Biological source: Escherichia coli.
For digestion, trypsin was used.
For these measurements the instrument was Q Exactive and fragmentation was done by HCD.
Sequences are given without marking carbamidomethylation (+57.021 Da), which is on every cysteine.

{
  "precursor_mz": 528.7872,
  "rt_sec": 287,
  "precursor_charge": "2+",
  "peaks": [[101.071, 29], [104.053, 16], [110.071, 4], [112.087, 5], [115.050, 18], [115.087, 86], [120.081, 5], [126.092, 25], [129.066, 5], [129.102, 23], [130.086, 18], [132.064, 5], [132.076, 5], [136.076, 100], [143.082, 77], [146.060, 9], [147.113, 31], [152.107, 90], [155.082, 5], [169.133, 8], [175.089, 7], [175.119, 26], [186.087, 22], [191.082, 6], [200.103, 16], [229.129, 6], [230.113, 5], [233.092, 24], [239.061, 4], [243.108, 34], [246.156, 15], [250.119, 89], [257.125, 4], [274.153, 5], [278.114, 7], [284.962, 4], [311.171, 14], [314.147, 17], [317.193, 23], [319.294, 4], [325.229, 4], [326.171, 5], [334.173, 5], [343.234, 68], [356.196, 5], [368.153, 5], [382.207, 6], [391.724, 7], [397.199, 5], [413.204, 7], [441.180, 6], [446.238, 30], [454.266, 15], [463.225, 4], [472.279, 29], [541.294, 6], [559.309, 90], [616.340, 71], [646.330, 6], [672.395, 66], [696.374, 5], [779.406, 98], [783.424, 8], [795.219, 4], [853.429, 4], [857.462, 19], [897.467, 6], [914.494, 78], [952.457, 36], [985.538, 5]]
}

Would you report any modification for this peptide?
Yes, it has crotonylation on K9.

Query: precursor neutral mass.
Neutral mass = 2 × (m/z − 1.00728) = 1055.560 Da.

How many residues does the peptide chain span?
The peptide is 10 residues long.

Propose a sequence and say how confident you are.
AAGGQLSEK[Crotonyl]K, 0.99

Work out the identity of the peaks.
101.071 → imm Q
115.087 → a2
129.102 → y1-H2O
130.086 → y1-NH3
143.082 → b2
147.113 → y1
186.087 → int(AGG)
200.103 → b3
229.129 → a4
243.108 → int(GGQ)
257.125 → b4
314.147 → int(AGGQ)
343.234 → y2
356.196 → int(GGQL)
368.153 → b5-NH3
391.724 → y6-H2O^2
413.204 → int(SEK[Crotonyl])
454.266 → y3-H2O
472.279 → y3
541.294 → y4-H2O
559.309 → y4
672.395 → y5
783.424 → y6-NH3
897.467 → y8-NH3
914.494 → y8
985.538 → y9